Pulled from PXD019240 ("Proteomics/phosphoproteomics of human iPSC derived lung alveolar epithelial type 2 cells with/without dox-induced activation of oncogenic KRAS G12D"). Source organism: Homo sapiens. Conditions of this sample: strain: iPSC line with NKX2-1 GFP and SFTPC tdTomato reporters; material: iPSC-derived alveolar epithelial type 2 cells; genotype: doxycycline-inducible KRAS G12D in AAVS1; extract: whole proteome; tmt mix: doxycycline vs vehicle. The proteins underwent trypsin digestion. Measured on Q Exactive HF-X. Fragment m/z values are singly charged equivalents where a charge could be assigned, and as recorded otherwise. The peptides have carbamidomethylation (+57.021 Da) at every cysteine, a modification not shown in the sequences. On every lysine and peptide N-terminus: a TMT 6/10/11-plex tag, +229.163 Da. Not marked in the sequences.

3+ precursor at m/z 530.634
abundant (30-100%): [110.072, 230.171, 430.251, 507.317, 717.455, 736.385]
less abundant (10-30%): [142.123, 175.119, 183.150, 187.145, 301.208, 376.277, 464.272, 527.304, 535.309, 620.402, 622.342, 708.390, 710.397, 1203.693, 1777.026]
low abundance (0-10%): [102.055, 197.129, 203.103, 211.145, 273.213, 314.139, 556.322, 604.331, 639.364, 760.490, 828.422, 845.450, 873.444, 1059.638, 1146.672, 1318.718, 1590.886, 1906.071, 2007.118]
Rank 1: AYASNHPIMK
Reliability: firm
Chemical formula: C66[13C]8H118N16[15N]2O18S
Calculated monoisotopic mass: 1588.8801 Da
Share of listed intensity explained: 65%
Backbone bonds with an ion: 9 of 9
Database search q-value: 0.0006
Protein: Carboxypeptidase D (CPD, O75976)
Protein positions: 294-303
Observed mass: 1588.880 Da
Order not shown by the fragments: none
Peak identities: 376.277: y1 | 507.317: y2 | 620.402: y3 | 717.455: y4 | 301.208: b1 | 464.272: b2 | 535.309: b3 | 622.342: b4 | 736.385: b5 | 873.444: b6 | 604.331: b4-H2O | 273.213: a1 | 708.390: a5 | 845.450: a6 | 183.150: internal PI-CO | 211.145: internal PI | 110.072: H immonium | 230.171: intact tag